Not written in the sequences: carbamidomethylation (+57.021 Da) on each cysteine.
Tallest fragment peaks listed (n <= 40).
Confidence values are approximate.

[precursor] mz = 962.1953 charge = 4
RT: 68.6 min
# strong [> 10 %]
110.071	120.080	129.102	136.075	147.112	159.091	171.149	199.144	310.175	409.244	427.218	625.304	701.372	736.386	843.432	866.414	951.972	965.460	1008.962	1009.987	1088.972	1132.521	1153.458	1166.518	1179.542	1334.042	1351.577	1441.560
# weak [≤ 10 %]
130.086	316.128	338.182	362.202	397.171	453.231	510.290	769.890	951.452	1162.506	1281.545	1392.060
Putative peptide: VVWESLHNVDGDGNFCDSEFHLRPPSDPETVYK (very likely)
Modifications: only the fixed ones | Bond coverage: 8 of 32 | Source protein: Ubiquitin carboxyl-terminal hydrolase MINDY-2 (MINDY2, Q8NBR6) | Residues: 474-506
Identified fragments: 110.071 (immonium H) | 120.080 (immonium F) | 129.102 (y1-H2O) | 130.086 (y1-NH3) | 136.075 (immonium Y) | 147.112 (y1) | 159.091 (immonium W) | 171.149 (a2) | 199.144 (b2) | 310.175 (y2) | 316.128 (int. WE) | 338.182 (int. SLH) | 397.171 (int. PPSD) | 409.244 (y3) | 427.218 (int. PETV) | 510.290 (y4) | 701.372 (y12^2) | 736.386 (y6) | 843.432 (y14^2)

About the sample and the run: In terms of species, the sample is from Homo sapiens. Proteolysis: trypsin. Fragment ions were generated by HCD.